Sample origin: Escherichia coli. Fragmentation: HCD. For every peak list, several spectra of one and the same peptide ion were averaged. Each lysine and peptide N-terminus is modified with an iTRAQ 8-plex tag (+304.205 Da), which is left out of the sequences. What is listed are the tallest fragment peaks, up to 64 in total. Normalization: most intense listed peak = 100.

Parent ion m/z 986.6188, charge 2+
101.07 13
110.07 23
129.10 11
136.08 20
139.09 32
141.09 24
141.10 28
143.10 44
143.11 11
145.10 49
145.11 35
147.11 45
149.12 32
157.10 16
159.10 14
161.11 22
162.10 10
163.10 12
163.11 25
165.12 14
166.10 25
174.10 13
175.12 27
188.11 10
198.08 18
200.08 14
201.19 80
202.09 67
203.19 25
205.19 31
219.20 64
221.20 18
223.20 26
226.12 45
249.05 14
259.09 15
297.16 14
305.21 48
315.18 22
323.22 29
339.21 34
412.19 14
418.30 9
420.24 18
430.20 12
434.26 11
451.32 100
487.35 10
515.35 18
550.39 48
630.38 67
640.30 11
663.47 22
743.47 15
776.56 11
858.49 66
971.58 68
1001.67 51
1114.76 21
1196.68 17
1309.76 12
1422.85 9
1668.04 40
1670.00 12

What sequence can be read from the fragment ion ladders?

Precursor record: m/z 986.6188 | charge 2+ | neutral mass 1971.223 Da.

y ladder as read from the C-terminus, with water plus a proton (19.018) as the base:
y1 451.32: +432.30 = K(+304.21)
y2 550.39: +99.07 = V
y3 663.47: +113.08 = L/I
y4 776.56: +113.09 = L/I
y6 1001.67: +225.11 = a gap that could be P + Q
y7 1114.76: +113.09 = L/I
From the last y ion to the whole peptide (MH+): 857.47 = unidentified residues

We read the b series from the N-terminus, starting from a proton (1.007):
b2 515.35: +514.34 = a gap that could be L/I + P, after taking off the terminal +304.21
b3 630.38: +115.03 = D
b4 743.47: +113.09 = L/I
b5 858.49: +115.02 = D
b6 971.58: +113.09 = L/I
b8 1196.68: +225.10 = a gap that could be P + Q
b9 1309.76: +113.08 = L/I
b10 1422.85: +113.09 = L/I
Last b ion to MH+ minus water: 531.37 = a gap that could be K(+304.21) + V

These singly charged ions give only part of the sequence: [514.34]DLDL[225.10]LLVK. Each L may be isoleucine.

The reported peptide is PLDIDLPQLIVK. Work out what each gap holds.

514.34 = (+304.21)-PL (calculated 514.342)
225.10 = PQ (calculated 225.111)
The whole peptide comes to 1971.223 Da, against 1971.223 measured.

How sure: 99%
Fragment matches: imm Q = 101.07; tag ion = 305.21; int. LPQ = 339.21; y1+ = 451.32; a2+ = 487.35; b2+ = 515.35; y2+ = 550.39; b3+ = 630.38; y3+ = 663.47; b4+ = 743.47; y4+ = 776.56; b5+ = 858.49; b6+ = 971.58; y6+ = 1001.67; y7+ = 1114.76; b8+ = 1196.68; b9+ = 1309.76; b10+ = 1422.85